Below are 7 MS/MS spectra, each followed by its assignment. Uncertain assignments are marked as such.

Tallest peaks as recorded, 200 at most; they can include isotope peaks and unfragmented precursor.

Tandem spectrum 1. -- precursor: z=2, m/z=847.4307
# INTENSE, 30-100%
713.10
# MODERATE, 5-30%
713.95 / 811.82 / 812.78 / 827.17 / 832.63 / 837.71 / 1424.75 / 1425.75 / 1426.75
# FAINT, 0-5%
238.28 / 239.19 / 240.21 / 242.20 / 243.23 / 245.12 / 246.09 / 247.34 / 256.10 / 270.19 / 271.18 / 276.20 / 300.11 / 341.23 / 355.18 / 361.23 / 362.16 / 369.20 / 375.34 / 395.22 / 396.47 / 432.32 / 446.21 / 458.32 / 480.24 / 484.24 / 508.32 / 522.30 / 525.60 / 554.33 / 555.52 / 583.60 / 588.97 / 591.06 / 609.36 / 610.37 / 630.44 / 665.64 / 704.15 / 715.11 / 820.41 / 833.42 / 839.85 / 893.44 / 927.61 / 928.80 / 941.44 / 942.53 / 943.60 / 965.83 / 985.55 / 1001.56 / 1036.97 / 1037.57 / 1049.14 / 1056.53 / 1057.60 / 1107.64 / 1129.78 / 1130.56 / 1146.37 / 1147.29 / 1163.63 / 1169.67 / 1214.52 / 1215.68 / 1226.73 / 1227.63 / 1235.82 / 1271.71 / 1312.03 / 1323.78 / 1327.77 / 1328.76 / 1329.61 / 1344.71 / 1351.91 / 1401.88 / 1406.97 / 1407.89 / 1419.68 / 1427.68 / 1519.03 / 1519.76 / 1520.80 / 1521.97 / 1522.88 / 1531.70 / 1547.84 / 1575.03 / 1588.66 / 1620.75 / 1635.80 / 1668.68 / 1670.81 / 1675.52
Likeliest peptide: (+57.02)-LVPTGLDFGQEGFTR
ID confidence: 35%
Runners-up: none of these (65%)
Interpreted peaks:
b2	270.19
y13-H2O^2	704.15
y13^2	713.10
y13	1424.75
y13 13C	1425.75

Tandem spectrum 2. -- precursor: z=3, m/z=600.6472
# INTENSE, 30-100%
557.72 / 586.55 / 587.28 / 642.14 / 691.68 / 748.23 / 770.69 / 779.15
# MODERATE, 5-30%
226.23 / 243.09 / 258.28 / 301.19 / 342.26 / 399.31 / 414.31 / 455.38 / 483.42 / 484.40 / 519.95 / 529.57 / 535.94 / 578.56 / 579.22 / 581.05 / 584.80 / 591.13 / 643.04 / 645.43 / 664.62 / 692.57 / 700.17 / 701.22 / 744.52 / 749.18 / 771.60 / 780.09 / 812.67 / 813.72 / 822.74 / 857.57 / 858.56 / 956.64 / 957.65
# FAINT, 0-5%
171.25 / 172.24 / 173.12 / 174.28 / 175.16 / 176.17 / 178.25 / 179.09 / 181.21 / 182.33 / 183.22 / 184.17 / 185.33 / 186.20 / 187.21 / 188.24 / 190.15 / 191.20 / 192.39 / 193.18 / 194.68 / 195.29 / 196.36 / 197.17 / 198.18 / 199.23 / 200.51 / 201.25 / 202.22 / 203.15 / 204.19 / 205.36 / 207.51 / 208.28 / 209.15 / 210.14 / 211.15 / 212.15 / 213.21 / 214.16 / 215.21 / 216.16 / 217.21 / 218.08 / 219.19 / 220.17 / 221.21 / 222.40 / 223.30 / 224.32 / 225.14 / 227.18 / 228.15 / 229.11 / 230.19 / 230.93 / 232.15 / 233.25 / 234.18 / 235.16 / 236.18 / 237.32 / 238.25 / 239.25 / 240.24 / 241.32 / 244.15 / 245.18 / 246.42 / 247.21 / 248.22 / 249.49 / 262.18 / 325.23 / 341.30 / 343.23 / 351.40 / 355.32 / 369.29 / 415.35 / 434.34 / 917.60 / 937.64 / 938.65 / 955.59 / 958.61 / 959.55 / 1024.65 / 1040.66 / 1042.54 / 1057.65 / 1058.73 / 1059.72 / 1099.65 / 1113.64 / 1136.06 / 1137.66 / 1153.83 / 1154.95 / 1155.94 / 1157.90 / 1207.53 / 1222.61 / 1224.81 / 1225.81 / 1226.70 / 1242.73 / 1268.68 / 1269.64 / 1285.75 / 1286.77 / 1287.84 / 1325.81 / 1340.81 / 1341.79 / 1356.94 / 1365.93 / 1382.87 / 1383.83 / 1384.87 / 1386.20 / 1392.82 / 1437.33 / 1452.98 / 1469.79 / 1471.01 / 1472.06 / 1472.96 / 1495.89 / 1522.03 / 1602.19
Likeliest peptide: (+43.01)-SIGTANRPMGAGEALRR
ID confidence: 90%
Mods: carbamylation on the N-terminus
Precursor mass error: -1.3 ppm
Bonds covered: 11 of 16
Interpreted peaks:
y1	175.16
b2-H2O	226.23
y4^2	258.28
b3	301.19
y6^2	351.40
b5-H2O	455.38
y15^3	519.95
y10^2	529.57
y16^3	557.72
b12^2	578.56
b6	587.28
y12^2	664.62
y13^2	700.17
y6	701.22
y15^2	779.15
b16^2	813.72
y10	1057.65
y10 13C	1058.73

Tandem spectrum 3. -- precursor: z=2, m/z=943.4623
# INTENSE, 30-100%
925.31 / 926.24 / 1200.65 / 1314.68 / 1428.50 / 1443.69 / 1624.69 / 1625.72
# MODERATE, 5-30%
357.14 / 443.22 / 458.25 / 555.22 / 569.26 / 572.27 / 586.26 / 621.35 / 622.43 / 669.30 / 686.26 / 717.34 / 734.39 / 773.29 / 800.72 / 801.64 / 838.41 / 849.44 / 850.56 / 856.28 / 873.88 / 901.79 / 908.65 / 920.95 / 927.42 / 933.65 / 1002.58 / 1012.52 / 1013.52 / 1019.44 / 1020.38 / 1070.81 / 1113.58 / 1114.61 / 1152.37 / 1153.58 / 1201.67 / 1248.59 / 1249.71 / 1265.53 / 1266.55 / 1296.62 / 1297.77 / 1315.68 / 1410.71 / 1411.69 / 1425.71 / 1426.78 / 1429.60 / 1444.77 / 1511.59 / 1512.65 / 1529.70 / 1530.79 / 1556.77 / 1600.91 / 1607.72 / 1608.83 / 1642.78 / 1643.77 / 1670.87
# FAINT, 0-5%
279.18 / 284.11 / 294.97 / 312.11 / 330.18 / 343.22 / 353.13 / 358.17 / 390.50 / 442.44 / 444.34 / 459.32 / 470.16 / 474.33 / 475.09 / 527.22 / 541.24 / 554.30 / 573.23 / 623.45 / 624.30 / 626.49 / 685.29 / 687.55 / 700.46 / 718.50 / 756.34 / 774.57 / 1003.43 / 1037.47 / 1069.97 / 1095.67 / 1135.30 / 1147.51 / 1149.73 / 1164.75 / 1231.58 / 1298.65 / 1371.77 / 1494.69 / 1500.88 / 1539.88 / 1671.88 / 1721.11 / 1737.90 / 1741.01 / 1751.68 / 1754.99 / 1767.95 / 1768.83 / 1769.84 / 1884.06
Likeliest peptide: (+57.02)-ASNLENSTYDLYTIPK
ID confidence: 70%
Runners-up: none of these (30%)
Interpreted peaks:
b3-H2O	312.11
b3	330.18
y3	357.14
y3 13C	358.17
b4	443.22
b4 13C	444.34
y4	458.25
y4 13C	459.32
b5-H2O	554.30
b5-NH3	555.22
b5	572.27
b5 13C	573.23
y5	621.35
y5 13C	622.43
b6-NH3	669.30
b6	686.26
y6-NH3	717.34
y6-NH3 13C	718.50
y6	734.39
b7-NH3	756.34
b7	773.29
y7	849.44
y7 13C	850.56
b8-H2O	856.28
y8	1012.52
y8 13C	1013.52
b9-H2O	1019.44
b9	1037.47
y9-H2O	1095.67
y9	1113.58
y9 13C	1114.61
b10	1152.37
y10	1200.65
y10 13C	1201.67
b11-NH3	1248.59
b11-NH3 13C	1249.71
b11	1265.53
b11 13C	1266.55
y11-H2O	1296.62
y11-H2O 13C	1297.77
y11	1314.68
y11 13C	1315.68
b12-H2O	1410.71
b12-NH3	1411.69
y12-H2O	1425.71
b12	1428.50
b12 13C	1429.60
y12	1443.69
y12 13C	1444.77
b13-H2O	1511.59
b13	1529.70
b13 13C	1530.79
y13	1556.77
b14-H2O	1624.69
b14-H2O 13C	1625.72
b14	1642.78
b14 13C	1643.77
y14	1670.87
y14 13C	1671.88

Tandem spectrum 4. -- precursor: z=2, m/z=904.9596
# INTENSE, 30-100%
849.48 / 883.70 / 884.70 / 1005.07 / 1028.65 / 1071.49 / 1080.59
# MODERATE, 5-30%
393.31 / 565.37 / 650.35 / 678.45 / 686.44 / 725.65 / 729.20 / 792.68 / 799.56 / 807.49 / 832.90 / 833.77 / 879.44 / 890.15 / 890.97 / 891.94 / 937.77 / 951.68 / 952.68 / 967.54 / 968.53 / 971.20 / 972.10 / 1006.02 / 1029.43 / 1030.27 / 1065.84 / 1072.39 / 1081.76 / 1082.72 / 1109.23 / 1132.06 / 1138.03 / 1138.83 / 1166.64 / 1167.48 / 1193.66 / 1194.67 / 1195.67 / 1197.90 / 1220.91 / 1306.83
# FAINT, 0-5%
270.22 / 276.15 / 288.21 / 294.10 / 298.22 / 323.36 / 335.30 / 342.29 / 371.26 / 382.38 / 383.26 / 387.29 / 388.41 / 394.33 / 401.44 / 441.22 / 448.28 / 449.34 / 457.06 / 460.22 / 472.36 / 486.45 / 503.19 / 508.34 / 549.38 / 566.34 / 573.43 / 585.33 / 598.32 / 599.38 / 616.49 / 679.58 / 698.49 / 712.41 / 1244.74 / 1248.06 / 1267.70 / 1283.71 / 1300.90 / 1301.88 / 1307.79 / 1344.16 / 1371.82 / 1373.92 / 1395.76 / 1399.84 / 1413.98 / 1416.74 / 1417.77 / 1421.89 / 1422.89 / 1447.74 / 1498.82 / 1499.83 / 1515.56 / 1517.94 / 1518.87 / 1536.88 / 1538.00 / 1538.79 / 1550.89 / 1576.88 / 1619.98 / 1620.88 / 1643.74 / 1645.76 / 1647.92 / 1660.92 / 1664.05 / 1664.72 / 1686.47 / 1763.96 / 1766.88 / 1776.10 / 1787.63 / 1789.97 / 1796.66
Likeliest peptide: (+43.01)-TKDDIIIC(+57.02)EIGDVFK
ID confidence: 40%
Runners-up: none of these (60%)
Interpreted peaks:
y3	393.31
b4	503.19
y4	508.34
y5	565.37
y5 13C	566.34
b5-H2O	598.32
b5-NH3	599.38
b5	616.49
y6	678.45
b6-NH3	712.41
y7	807.49
y14^2	832.90
y8	967.54
y8 13C	968.53
y9	1080.59
y9 13C	1081.76
y10	1193.66
y10 13C	1194.67
b10	1244.74
b11-H2O	1283.71
y11	1306.83
y11 13C	1307.79
b12	1416.74
b12 13C	1417.77
y12	1421.89
y12 13C	1422.89
y13-H2O	1518.87
y13	1536.88
y13 13C	1538.00

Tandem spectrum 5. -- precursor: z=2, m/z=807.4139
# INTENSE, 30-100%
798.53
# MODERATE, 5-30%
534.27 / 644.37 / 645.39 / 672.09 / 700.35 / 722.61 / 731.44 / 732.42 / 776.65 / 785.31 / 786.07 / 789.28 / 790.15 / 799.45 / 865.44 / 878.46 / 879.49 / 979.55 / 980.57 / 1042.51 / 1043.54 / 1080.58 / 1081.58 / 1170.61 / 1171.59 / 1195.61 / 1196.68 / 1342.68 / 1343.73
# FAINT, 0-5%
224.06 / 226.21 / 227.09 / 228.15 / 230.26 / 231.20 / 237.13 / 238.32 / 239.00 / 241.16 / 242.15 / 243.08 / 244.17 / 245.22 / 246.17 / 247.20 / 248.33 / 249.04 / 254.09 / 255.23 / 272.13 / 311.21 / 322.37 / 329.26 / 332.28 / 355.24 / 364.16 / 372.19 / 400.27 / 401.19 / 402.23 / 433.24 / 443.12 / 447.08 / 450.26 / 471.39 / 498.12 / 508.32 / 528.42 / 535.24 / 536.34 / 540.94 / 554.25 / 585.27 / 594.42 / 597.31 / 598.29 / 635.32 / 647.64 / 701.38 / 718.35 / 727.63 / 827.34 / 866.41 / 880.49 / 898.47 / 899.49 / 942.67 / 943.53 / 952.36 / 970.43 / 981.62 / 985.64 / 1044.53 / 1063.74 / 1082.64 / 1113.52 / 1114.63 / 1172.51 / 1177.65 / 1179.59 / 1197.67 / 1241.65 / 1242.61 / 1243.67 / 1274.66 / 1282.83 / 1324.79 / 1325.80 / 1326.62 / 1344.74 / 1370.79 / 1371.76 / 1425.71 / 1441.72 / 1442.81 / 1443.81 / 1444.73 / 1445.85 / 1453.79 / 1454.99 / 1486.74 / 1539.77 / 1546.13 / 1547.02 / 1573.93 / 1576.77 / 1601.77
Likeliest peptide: (+57.02)-LTFDTTFSPNTGKK
ID confidence: 85%
Runners-up: none of these (15%)
Mods: carbamidomethylation on the N-terminus
Precursor mass error: +2.2 ppm
Bonds covered: 8 of 13
Interpreted peaks:
b2	272.13
b3-H2O	401.19
b3-H2O 13C	402.23
b4	534.27
b4 13C	535.24
b5	635.32
y6	644.37
y6 13C	645.39
y12^2	672.09
b6-H2O	718.35
y13^2	722.61
y7	731.44
y7 13C	732.42
prec-H2O^2	798.53
b7-H2O	865.44
y8	878.46
y8 13C	879.49
b8-H2O	952.36
b8	970.43
y9	979.55
y9 13C	980.57
y10	1080.58
y10 13C	1081.58
y11	1195.61
y11 13C	1196.68
y12-H2O	1324.79
y12	1342.68
y12 13C	1343.73
y13	1443.81
y13 13C	1444.73

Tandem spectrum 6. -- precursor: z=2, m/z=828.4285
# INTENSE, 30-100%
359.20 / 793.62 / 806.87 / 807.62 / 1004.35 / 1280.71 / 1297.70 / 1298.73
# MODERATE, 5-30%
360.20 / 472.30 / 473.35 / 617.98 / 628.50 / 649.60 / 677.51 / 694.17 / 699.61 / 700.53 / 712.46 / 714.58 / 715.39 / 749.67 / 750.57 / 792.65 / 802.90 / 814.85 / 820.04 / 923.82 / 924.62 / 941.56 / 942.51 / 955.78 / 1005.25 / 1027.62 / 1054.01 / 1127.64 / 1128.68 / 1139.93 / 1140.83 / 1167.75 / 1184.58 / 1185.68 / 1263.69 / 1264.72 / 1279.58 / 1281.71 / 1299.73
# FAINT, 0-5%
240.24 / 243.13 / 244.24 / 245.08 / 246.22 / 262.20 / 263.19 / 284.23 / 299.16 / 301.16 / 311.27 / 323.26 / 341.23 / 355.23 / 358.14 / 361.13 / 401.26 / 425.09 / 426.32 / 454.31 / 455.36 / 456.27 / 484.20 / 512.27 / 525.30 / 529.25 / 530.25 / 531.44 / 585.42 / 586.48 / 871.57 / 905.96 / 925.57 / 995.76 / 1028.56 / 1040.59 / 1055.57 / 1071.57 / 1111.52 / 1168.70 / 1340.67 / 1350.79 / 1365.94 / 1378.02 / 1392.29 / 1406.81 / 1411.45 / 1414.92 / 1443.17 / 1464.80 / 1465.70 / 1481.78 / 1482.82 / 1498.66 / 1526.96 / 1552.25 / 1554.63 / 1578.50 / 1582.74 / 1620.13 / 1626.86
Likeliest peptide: (+43.01)-DLEKWQNNLLPSR
ID confidence: 75%
Runners-up: DLEK(+43.01)WQNNLLPSR (15%)
The site of the modification is ambiguous.
Species: Homo sapiens
Interpreted peaks, assuming the first:
y2	262.20
y3	359.20
y3 13C	360.20
y4-H2O	454.31
y4	472.30
y4 13C	473.35
b4	529.25
b4 13C	530.25
y5	585.42
y5 13C	586.48
y10^2	628.50
y6	699.61
b5	715.39
y12^2	749.67
y8	941.56
y8 13C	942.51
b8	1071.57
y9	1127.64
y9 13C	1128.68
b9	1184.58
b9 13C	1185.68
b10-H2O	1279.58
b10-NH3	1280.71
b10-NH3 13C	1281.71
b10	1297.70
b10 13C	1298.73
b12	1481.78
b12 13C	1482.82

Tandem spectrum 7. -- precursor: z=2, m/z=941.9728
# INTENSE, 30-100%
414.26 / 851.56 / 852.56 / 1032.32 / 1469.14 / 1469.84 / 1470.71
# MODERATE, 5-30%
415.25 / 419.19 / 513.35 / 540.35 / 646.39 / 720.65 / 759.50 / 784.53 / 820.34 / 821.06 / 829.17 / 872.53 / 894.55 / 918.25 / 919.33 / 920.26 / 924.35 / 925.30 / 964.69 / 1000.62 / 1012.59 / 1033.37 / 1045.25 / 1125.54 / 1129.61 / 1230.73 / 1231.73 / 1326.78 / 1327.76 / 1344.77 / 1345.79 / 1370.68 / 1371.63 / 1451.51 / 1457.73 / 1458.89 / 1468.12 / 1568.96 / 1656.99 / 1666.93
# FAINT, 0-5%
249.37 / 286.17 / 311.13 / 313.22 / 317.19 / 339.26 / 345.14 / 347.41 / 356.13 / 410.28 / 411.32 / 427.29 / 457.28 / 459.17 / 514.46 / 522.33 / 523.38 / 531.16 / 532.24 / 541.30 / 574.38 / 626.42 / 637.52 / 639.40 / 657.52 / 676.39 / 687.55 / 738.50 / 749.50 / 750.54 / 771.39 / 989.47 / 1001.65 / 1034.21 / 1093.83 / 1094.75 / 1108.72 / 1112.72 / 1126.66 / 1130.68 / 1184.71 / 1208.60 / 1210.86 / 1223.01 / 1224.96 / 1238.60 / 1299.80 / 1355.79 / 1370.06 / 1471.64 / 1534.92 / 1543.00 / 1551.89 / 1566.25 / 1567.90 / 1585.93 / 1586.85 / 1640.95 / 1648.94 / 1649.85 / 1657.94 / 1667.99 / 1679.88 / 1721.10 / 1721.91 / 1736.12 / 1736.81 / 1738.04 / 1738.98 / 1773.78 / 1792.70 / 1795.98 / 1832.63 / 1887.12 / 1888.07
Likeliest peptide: (+43.01)-ATNESEDEIPQLVPIGK
ID confidence: 90%
Mods: carbamylation on the N-terminus
Precursor mass error: -0.5 ppm
Bonds covered: 12 of 16
Species: Homo sapiens
Interpreted peaks:
y3	317.19
y4	414.26
y4 13C	415.25
b4	459.17
y5	513.35
y5 13C	514.46
y6	626.42
y8	851.56
y8 13C	852.56
b8	919.33
b8 13C	920.26
y9	964.69
b9	1032.32
b9 13C	1033.37
y10	1093.83
b10	1129.61
b10 13C	1130.68
y11	1208.60
b12	1370.68
b12 13C	1371.63
b13	1469.84
b13 13C	1470.71
y15-H2O	1649.85
b15	1679.88
b16	1736.81

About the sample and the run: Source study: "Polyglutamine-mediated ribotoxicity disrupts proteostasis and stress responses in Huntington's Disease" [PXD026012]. Species in the dataset: Homo sapiens and Mus musculus. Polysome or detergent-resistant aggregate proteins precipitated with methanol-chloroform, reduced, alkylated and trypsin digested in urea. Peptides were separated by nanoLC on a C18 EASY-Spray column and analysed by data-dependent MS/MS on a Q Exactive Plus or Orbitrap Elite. For digestion, trypsin was used. Fragment m/z values are accurate only to about 0.5.